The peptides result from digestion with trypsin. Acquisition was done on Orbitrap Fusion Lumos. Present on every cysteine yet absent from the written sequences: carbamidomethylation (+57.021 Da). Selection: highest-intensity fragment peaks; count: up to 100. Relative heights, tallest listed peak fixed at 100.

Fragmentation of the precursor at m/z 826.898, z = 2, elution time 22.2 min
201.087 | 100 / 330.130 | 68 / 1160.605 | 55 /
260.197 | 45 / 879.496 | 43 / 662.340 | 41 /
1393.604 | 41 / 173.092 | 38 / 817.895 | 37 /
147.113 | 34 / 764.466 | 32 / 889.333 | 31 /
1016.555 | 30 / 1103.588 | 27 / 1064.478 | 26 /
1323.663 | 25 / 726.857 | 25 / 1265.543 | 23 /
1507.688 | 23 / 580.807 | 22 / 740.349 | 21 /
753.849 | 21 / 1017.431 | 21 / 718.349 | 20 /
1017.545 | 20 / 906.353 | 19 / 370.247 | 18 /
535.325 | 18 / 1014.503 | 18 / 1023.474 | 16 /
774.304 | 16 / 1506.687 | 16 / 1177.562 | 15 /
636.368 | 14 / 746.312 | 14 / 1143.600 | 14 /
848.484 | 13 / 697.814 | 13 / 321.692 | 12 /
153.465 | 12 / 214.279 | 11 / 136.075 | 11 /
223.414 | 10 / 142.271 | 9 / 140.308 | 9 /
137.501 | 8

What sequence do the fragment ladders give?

A neutral mass of 1651.781 Da follows from the precursor at m/z 826.898 with charge 2+.

y ions read from the C-terminal end; the starting point is water plus a proton (19.018):
y1 147.113: +128.095 = K
y2 260.197: +113.084 = L/I
y4 535.325: +275.128 = possibly F + Q, or K + M(+15.99)
y5 636.368: +101.043 = T
y6 764.466: +128.098 = K
y7 879.496: +115.030 = D
y8 1016.555: +137.059 = H
y9 1103.588: +87.033 = S
y10 1160.605: +57.017 = G
y11 1323.663: +163.058 = Y
From the last y ion to the intact peptide (MH+): 329.13 = a stretch that the mass alone does not identify

b series, read from the N-terminus, starting from a proton (1.007):
b2 201.087: +200.080 = possibly A + E
b3 330.130: +129.043 = E
b 774.304: +444.174 = a stretch that the mass alone does not identify
b 889.333: +115.029 = D
b 1017.431: +128.098 = K
b 1265.543: +248.112 = possibly F + T
b 1393.604: +128.061 = Q
b 1506.687: +113.083 = L/I
MH+ - H2O - last b ion: 128.09 = K

Between the cleavages of b 1265.543 and y 535.325, by the precursor mass: 147.07 = F

Together the steps give (200.080 Da)EYGSHDKTFQLK, with each open stretch written as its mass. L is written for L/I.

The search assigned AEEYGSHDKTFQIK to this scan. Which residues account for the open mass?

200.080 = AE (calculated 200.080)
The peptide's calculated mass is 1651.784 Da.

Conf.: 99%
Marked peaks: 201.087 b2, 330.130 b3, 1160.605 y10, 260.197 y2, 879.496 y7, 662.340 y11²⁺, 1393.604 b12, 173.092 a2, 817.895 precursor-H2O²⁺, 147.113 y1, 764.466 y6, 889.333 b8, 1016.555 y8, 1103.588 y9, 1323.663 y11, 726.857 y12²⁺, 1265.543 b11, 1507.688 b13+i, 580.807 y10²⁺, 753.849 b13²⁺, 1017.431 b9, 718.349 y12-NH3²⁺, 370.247 y3-H2O, 535.325 y4, 774.304 b7, 1506.687 b13, 636.368 y5, 746.312 a7, 136.075 Imm-Y